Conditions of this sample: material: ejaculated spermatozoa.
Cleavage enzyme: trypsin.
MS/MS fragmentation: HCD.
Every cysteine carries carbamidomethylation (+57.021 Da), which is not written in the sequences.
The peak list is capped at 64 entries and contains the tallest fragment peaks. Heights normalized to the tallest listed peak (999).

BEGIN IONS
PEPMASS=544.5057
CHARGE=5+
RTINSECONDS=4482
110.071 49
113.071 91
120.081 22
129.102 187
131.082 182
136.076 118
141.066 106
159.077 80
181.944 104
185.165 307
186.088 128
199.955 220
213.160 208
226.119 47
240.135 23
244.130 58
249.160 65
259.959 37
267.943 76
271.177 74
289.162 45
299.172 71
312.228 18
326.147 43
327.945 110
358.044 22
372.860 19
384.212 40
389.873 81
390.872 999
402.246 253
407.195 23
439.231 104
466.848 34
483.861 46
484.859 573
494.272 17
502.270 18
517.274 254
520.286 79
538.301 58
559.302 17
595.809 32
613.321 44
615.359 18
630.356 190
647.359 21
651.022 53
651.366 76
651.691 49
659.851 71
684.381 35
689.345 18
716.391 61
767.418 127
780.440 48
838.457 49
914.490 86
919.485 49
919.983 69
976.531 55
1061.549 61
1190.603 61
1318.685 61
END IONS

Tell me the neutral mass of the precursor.
Mass (neutral) 2717.492 Da, computed as (m/z − 1.00728) × 5.

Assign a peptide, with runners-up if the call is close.
GTGGALVLVLYDKIKEFFHIDIGGR
Confidence in the match: firm, 99%

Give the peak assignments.
immonium H = 110.07; immonium F = 120.08; a2 = 131.08; immonium Y = 136.08; b2-H2O = 141.07; b2 = 159.08; int(GGA) = 186.09; y3 = 289.16; int(GGAL) = 299.17; int(VLV) = 312.23; b5-H2O = 326.15; y7++ = 384.21; y4 = 402.25; int(YDK) = 407.20; b6-H2O = 439.23; y5 = 517.27; b7-H2O = 538.30; y10++ = 595.81; y15+++ = 613.32; y6 = 630.36; y16+++ = 651.02; b18+++ = 651.37; y11++ = 659.85; y12++ = 716.39; y7 = 767.42; y13++ = 780.44; y8 = 914.49; y15++ = 919.49; y15++ iso1 = 919.98; y9 = 1061.55; y10 = 1190.60; y11 = 1318.69

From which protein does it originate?
ADP/ATP translocase 4 (SLC25A31, Q9H0C2), residues 291 to 315.

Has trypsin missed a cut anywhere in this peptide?
2 missed: after K13 and K15.